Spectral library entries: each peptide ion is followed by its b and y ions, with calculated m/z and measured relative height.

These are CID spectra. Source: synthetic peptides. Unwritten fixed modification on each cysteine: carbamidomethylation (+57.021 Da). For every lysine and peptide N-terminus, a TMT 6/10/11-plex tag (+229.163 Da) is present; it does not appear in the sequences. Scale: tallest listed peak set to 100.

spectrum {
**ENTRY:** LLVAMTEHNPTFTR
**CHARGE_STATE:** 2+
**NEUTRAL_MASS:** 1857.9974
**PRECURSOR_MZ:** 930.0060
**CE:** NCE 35
# Product m/z  Int.  assignment
276.167  3  y2
343.254  43  b1
423.235  3  y3
456.338  66  b2
501.244  1  y8^2
524.283  2  y4
555.407  66  b3
562.820  6  b8^2
619.842  19  b9^2
621.336  53  y5
626.444  59  b4
652.806  1  y11^2
668.368  3  b10^2
702.340  2  y12^2
735.378  36  y6
757.484  31  b5
758.882  14  y13^2
792.426  4  b12^2
842.950  9  b13^2
858.532  19  b6
872.437  79  y7
987.575  41  b7
1001.480  22  y8
1102.528  51  y9
1124.634  31  b8
1233.568  45  y10
1238.677  42  b9
1304.605  100  y11
1335.729  2  b10
1403.674  56  y12
1436.777  2  b11
1516.758  42  y13
1583.845  1  b12
1684.893  5  b13
}

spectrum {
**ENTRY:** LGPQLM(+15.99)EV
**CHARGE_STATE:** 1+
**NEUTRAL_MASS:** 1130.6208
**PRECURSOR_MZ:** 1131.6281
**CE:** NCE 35
# Product m/z  Int.  assignment
343.254  8  b1
394.164  4  y3
400.276  10  b2
497.328  2  b3
507.248  6  y4
625.387  41  b4
635.307  15  y5
732.360  21  y6
738.471  94  b5
789.381  62  y7
885.507  45  b6
1014.549  100  b7
}

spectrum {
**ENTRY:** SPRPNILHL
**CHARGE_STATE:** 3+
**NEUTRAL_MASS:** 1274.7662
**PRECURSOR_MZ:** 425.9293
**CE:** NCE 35
# Product m/z  Int.  assignment
132.102  2  y1
269.161  4  y2
285.682  3  b3^2
353.716  1  y6^2
382.245  34  y3
391.230  2  b5^2
447.772  8  b6^2
504.314  100  b7^2
572.843  44  b8^2
667.409  2  b4
}

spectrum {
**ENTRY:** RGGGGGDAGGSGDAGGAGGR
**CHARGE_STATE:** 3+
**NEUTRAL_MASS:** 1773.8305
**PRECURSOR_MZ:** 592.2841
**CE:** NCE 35
# Product m/z  Int.  assignment
193.639  2  b1^2
360.199  2  y4
393.706  100  b7^2
417.220  6  y5
429.225  5  b8^2
443.293  1  b2
457.736  7  b9^2
459.705  1  y12^2
474.242  13  y6
486.246  10  b10^2
495.223  5  y13^2
529.762  16  b11^2
545.279  38  y7
552.737  4  y14^2
557.336  2  b4
558.273  3  b12^2
581.248  3  y15^2
609.758  1  y16^2
615.787  64  b13^2
651.305  6  b14^2
660.306  4  y8
679.816  5  b15^2
708.327  6  b16^2
717.327  9  y9
743.845  5  b17^2
772.356  2  b18^2
786.406  3  b7
800.867  3  b19^2
804.359  4  y10
857.443  3  b8
861.381  2  y11
914.464  2  b9
918.402  5  y12
971.486  2  b10
989.440  23  y13
}

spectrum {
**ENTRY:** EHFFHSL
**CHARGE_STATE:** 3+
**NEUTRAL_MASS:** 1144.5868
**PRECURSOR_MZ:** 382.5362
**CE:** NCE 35
# Product m/z  Int.  assignment
110.071  7  immonium H
132.102  9  y1
219.134  32  y2
248.639  66  b2^2
252.134  2  y4^2
322.174  15  b3^2
325.668  48  y5^2
356.193  7  y3
359.213  25  b1
394.198  2  y6^2
395.708  5  b4^2
464.237  100  b5^2
496.272  63  b2
503.261  21  y4
507.753  94  b6^2
643.340  7  b3
650.330  23  y5
790.409  23  b4
}

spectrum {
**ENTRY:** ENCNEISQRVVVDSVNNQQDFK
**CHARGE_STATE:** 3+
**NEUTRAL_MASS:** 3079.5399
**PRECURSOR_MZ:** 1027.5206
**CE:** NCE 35
# Product m/z  Int.  assignment
359.213  2  b1
376.276  6  y1
473.256  3  b2
523.344  28  y2
633.286  1  b3
638.371  4  y3
680.827  5  b9^2
730.362  4  b10^2
747.329  2  b4
761.889  1  y11^2
766.430  5  y4
779.896  6  b11^2
829.430  6  b12^2
860.957  1  y13^2
876.372  10  b5
886.944  100  b13^2
894.488  3  y5
930.460  6  b14^2
939.008  2  y14^2
979.994  7  b15^2
989.456  7  b6
1003.037  5  y15^2
1008.531  6  y6
1037.015  2  b16^2
1046.553  4  y16^2
1076.488  3  b7
1094.037  8  b17^2
1103.095  7  y17^2
1122.574  7  y7
1158.066  7  b18^2
1167.616  1  y18^2
1204.547  3  b8
1221.642  5  y8
1224.638  2  y19^2
1279.609  54  b20^2
1304.653  2  y20^2
1308.675  44  y9
1353.143  12  b21^2
1360.648  1  b9
1361.674  11  y21^2
1423.702  4  y10
1522.770  3  y11
1558.785  1  b11
1657.853  2  b12
1772.880  5  b13
}

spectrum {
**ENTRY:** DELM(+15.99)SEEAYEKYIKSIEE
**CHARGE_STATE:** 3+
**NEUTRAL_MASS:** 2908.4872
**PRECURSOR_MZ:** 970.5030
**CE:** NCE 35
# Product m/z  Int.  assignment
345.197  17  b1
474.240  17  b2
734.359  50  b4
834.477  50  y5
900.442  100  b11^2
916.016  33  y11^2
1088.575  33  y14^2
1110.624  17  y7
}

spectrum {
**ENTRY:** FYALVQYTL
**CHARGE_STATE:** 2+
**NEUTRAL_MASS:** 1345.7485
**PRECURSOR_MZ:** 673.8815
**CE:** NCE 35
# Product m/z  Int.  assignment
233.150  19  y2
396.213  26  y3
524.271  56  y4
540.302  4  b2
611.339  7  b3
623.340  19  y5
724.423  33  b4
736.424  4  y6
823.492  100  b5
951.550  85  b6
1114.613  48  b7
}

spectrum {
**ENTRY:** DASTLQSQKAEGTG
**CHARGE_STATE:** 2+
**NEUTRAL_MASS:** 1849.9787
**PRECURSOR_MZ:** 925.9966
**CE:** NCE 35
# Product m/z  Int.  assignment
345.197  20  b1
416.234  12  b2
503.266  13  b3
604.314  18  b4
709.406  46  b9^2
717.398  20  b5
718.383  7  y12^2
744.925  40  b10^2
753.902  1  y13^2
791.446  20  y6
809.446  100  b11^2
837.957  39  b12^2
845.457  33  b6
888.481  34  b13^2
932.489  8  b7
1006.537  37  y8
1060.547  12  b8
1134.595  24  y9
1247.679  16  y10
1348.727  11  y11
1417.805  4  b9
1435.759  12  y12
1488.842  3  b10
1506.796  19  y13
1674.906  1  b12
}

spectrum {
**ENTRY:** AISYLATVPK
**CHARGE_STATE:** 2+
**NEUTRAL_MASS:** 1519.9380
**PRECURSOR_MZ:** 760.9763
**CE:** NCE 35
# Product m/z  Int.  assignment
301.207  8  b1
376.276  8  y1
414.291  10  b2
473.328  100  y2
501.323  9  b3
554.334  1  y8^2
572.397  10  y3
664.387  17  b4
673.445  15  y4
744.482  18  y5
777.471  21  b5
848.508  24  b6
857.566  11  y6
949.556  19  b7
1020.629  7  y7
1048.624  10  b8
1107.661  11  y8
1220.745  4  y9
}

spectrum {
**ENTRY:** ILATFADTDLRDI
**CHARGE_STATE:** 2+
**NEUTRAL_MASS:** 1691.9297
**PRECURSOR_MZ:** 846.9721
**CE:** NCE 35
# Product m/z  Int.  assignment
343.254  15  b1
403.230  20  y3
456.338  16  b2
516.314  100  y4
527.375  18  b3
619.307  4  y11^2
628.423  16  b4
631.341  2  y5
723.911  13  b11^2
732.389  53  y6
775.492  14  b5
781.425  47  b12^2
918.453  7  y8
961.556  60  b7
1062.603  4  b8
1065.521  9  y9
1166.569  13  y10
1177.630  93  b9
1237.606  18  y11
1290.714  3  b10
1350.690  22  y12
}

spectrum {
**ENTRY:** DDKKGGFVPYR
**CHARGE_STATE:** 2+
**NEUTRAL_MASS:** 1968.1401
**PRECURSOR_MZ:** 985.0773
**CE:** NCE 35
# Product m/z  Int.  assignment
345.197  3  b1
435.235  7  y3
460.224  4  b2
534.303  2  y4
681.372  2  y5
718.429  7  b7^2
738.393  3  y6
755.469  100  y9^2
767.963  12  b8^2
795.415  5  y7
812.982  79  y10^2
816.490  1  b9^2
817.482  2  b3
898.021  9  b10^2
1152.673  3  y8
1174.740  3  b4
1231.761  2  b5
1288.783  1  b6
1435.851  3  b7
1509.931  8  y9
1534.920  8  b8
1624.958  3  y10
1795.036  4  b10
}